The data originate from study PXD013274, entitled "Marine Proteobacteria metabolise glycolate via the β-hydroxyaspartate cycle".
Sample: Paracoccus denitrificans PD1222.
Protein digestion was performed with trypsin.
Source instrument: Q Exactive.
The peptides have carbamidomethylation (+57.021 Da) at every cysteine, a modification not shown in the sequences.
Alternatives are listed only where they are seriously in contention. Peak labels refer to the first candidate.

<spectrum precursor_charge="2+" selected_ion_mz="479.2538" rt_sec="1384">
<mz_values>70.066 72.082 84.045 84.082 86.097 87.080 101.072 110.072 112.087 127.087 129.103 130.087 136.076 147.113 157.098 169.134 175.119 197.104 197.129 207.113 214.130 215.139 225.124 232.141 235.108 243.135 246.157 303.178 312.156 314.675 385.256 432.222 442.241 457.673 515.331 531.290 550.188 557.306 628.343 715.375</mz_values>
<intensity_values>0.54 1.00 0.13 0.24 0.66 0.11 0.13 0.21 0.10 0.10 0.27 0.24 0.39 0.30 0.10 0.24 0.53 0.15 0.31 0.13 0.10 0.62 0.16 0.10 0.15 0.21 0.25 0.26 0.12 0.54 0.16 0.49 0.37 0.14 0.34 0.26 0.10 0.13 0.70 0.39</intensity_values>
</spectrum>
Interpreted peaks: [(175.119, "y1 +R"), (232.141, "y2 +G"), (303.178, "y3 +A"), (432.222, "y4 +E"), (531.290, "y5 +V"), (628.343, "y6 +P"), (314.675, "y6++"), (715.375, "y7 +S"), (243.135, "b2 +EL"), (214.130, "y2-H2O"), (225.124, "b2-H2O"), (312.156, "b3-H2O"), (215.139, "a2"), (169.134, "internal-PV-CO"), (197.129, "internal-PV"), (70.066, "imm P"), (72.082, "imm V"), (84.045, "imm E-H2O"), (86.097, "imm L/I"), (112.087, "imm R-NH3")]
Peptide call: ELSPVEAGR (secure)
Elemental formula: C40H68N12O15; Monoisotopic mass: 956.4927 Da; Error: +0.4 ppm; Matched intensity: 65%; Backbone bonds with an ion: 7 of 8; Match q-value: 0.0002; Source protein: Ribosomal protein L11 methyltransferase (prmA, A1AZP0); Species: Paracoccus denitrificans